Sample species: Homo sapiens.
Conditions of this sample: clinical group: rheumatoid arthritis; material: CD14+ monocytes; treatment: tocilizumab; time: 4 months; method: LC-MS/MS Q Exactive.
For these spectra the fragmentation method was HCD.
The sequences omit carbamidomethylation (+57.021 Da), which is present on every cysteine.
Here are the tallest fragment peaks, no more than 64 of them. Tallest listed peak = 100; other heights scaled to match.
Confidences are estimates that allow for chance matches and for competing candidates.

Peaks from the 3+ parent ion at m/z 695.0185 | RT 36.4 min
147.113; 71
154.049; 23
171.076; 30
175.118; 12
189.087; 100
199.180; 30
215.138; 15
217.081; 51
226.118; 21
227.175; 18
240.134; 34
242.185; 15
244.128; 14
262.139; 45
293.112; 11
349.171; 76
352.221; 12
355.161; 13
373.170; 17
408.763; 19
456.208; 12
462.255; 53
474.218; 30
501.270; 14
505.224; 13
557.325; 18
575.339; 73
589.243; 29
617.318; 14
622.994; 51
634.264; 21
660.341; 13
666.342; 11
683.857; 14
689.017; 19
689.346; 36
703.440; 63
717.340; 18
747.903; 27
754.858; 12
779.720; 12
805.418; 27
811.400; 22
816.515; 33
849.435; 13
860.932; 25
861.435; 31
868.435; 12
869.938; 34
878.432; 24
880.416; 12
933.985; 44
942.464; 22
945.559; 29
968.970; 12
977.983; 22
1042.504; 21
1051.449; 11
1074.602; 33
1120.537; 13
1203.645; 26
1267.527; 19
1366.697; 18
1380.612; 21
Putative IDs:
1) SEKEDKYEEEIKLLSDK, probability 99%
Modifications: none
Molecular formula: C90H147N21O35
Error: -1.5 ppm
Matched intensity: 80%
Bond coverage: 15 of 16
Fragment ions: 147.113 [y1] | 189.087 [a2] | 199.180 [int(LL-CO)] | 217.081 [b2] | 227.175 [int(LL)] | 242.185 [int(IK)] | 244.128 [y2-H2O] | 262.139 [y2] | 293.112 [int(YE)] | 349.171 [y3] | 352.221 [y6++] | 355.161 [int(KED-H2O)] | 373.170 [int(KED)] | 408.763 [y7++] | 456.208 [b4-H2O] | 462.255 [y4] | 474.218 [b4] | 505.224 [b8++] | 557.325 [y5-H2O] | 575.339 [y5] | 589.243 [b5] | 622.994 [y15+++] | 634.264 [b10++] | 683.857 [y11++] | 689.017 [p-H2O+++] | 689.346 [p-NH3+++] | 703.440 [y6] | 717.340 [b6] | 747.903 [y12++] | 754.858 [b12++] | 805.418 [y13++] | 811.400 [b13++] | 816.515 [y7] | 860.932 [y14-H2O++] | 861.435 [y14-H2O++ isotope] | 869.938 [y14++] | 933.985 [y15++] | 945.559 [y8] | 968.970 [b16++] | 1074.602 [y9] | 1203.645 [y10] | 1267.527 [b10] | 1366.697 [y11] | 1380.612 [b11]